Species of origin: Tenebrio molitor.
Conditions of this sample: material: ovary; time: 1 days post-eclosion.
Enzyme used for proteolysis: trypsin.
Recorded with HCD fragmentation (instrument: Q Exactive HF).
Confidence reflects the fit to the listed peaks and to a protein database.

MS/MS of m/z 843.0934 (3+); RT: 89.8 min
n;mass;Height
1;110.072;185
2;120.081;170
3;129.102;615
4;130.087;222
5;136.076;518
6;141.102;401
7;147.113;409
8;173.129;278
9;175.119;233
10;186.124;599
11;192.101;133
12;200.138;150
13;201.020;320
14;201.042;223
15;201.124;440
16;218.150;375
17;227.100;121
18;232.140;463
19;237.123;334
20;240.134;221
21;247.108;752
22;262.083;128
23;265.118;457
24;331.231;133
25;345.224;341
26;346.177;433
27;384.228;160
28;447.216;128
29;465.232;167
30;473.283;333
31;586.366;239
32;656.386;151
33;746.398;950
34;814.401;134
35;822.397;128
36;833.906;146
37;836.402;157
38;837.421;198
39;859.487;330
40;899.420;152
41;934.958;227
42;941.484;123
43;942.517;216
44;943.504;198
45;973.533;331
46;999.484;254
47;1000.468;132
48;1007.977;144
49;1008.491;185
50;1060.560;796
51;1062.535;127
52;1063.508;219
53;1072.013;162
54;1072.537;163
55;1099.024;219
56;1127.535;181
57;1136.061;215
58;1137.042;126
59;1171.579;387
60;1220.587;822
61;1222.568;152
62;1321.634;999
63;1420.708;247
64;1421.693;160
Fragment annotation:
- 129.102: y1-H2O
- 130.087: y1-NH3
- 147.113: y1
- 186.124: b1
- 200.138: y2-H2O
- 201.124: y2-NH3
- 218.150: y2
- 240.134: b2-NH3
- 331.231: y3
- 384.228: int(QAIA)
- 837.421: p-NH3 3+
- 934.958: b16 2+
- 941.484: y9-NH3
- 999.484: b17 2+
- 1063.508: b18 2+
- 1099.024: b19 2+
- 1127.535: y20-NH3 2+
- 1136.061: y20 2+
- 1171.579: y21 2+
Putative IDs:
* (+57.02)-KAQQELEEAEERADLAEQAIAK (prob. 30%)
* K(+57.02)AQQELEEAEERADLAEQAIAK (prob. 5%)
* none of these (prob. 65%)
The site of the modification is ambiguous.